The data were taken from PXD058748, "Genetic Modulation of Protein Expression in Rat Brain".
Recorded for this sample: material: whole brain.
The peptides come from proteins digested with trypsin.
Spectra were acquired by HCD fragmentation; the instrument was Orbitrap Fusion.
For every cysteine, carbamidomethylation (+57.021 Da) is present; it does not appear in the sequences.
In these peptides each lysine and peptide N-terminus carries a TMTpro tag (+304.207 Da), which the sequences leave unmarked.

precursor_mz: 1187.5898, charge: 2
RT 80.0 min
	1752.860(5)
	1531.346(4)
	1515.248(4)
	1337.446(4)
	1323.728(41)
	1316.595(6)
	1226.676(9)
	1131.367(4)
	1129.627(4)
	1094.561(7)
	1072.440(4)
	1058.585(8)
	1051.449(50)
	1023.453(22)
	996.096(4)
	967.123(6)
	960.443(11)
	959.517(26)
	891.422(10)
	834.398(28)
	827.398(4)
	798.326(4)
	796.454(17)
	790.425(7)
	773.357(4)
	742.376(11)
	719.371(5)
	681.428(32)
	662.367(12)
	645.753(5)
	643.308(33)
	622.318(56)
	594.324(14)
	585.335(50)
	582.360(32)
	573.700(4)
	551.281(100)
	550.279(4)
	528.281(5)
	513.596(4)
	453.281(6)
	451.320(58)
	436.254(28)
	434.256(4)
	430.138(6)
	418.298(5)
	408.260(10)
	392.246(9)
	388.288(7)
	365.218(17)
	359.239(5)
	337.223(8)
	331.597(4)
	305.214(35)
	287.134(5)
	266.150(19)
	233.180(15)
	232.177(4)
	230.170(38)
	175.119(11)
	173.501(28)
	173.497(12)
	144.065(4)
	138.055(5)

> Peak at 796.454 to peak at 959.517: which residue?
Difference 163.063, in line with tyrosine (Y) (residue mass 163.063).

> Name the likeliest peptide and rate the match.
MDAPDGCPPAVYDVMK
Match confidence: 99%

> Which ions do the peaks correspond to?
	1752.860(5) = y13
	1531.346(4) = none
	1515.248(4) = none
	1337.446(4) = none
	1323.728(41) = y9
	1316.595(6) = b10
	1226.676(9) = y8
	1131.367(4) = none
	1129.627(4) = y7
	1094.561(7) = none
	1072.440(4) = none
	1058.585(8) = y6
	1051.449(50) = b7
	1023.453(22) = a7
	996.096(4) = none
	967.123(6) = none
	960.443(11) = none
	959.517(26) = y5
	891.422(10) = b6
	834.398(28) = b5
	827.398(4) = none
	798.326(4) = none
	796.454(17) = y4
	790.425(7) = none
	773.357(4) = none
	742.376(11) = y10(2+)
	719.371(5) = b4
	681.428(32) = y3
	662.367(12) = y9(2+)
	645.753(5) = none
	643.308(33) = internal-PPAVYD
	622.318(56) = b3
	594.324(14) = a3
	585.335(50) = none
	582.360(32) = y2
	573.700(4) = none
	551.281(100) = b2
	550.279(4) = none
	528.281(5) = internal-PPAVY
	513.596(4) = none
	453.281(6) = none
	451.320(58) = y1
	436.254(28) = b1
	434.256(4) = none
	430.138(6) = internal-PDGC
	418.298(5) = none
	408.260(10) = a1
	392.246(9) = none
	388.288(7) = none
	365.218(17) = internal-PPAV
	359.239(5) = none
	337.223(8) = none
	331.597(4) = none
	305.214(35) = whole tag
	287.134(5) = none
	266.150(19) = internal-PPA
	233.180(15) = none
	232.177(4) = none
	230.170(38) = none
	175.119(11) = none
	173.501(28) = none
	173.497(12) = none
	144.065(4) = none
	138.055(5) = none

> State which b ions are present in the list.
b1, b2, b3, b4, b5, b6, b7 and b10.

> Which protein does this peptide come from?
Tyrosine-protein kinase CSK (Csk, P32577), residues 405 to 420.